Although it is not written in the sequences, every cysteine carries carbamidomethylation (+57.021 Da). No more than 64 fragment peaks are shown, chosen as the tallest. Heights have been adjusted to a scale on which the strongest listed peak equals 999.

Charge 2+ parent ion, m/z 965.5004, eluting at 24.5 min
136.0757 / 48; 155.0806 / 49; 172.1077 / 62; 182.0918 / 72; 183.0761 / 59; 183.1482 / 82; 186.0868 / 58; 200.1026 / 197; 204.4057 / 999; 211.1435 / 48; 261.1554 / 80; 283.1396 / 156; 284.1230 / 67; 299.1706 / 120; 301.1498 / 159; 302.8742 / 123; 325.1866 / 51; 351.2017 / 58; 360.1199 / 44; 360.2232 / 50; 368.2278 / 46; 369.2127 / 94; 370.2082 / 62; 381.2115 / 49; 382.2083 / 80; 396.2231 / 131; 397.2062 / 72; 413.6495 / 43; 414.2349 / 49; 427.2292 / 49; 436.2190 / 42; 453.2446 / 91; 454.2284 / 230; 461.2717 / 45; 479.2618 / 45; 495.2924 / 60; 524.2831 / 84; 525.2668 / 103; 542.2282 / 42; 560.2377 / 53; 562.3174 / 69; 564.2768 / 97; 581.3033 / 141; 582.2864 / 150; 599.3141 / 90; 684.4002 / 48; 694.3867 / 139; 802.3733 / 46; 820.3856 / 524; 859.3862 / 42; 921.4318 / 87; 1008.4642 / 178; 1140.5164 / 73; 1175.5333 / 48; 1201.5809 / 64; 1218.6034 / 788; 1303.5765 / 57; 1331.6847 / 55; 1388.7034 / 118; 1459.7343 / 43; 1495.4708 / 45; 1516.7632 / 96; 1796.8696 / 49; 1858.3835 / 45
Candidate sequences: unidentified
Precursor neutral mass: 1928.986 Da

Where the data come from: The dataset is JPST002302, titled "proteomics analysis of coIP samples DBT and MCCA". The sample analysed here came from Mus musculus. Conditions of this sample: genotype: wild type; treatment: IgG control pull-down. Digested with trypsin. These are HCD spectra acquired on Q Exactive.